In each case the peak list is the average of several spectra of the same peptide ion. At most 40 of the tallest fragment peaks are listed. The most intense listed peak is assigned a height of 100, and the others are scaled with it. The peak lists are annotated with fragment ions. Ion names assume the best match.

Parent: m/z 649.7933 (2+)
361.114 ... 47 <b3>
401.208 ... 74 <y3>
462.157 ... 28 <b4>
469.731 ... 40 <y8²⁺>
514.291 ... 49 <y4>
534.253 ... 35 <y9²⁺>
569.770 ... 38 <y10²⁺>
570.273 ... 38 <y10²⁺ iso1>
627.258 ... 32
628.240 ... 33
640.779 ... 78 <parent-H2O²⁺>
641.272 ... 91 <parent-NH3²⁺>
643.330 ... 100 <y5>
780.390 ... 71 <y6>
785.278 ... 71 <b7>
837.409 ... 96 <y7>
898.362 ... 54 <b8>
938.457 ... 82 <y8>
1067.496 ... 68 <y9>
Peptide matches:
1) C(+57.02)AETGHELPER (0.99)
Modifications: carbamidomethylation on C1; Formula: C52H83N17O20S; Monoisotopic mass: 1297.5721 Da; Intensity explained: 94%; Stretches of unproven order: P9-R11

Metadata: Species sampled: Zea mays. Fragmentation = CID.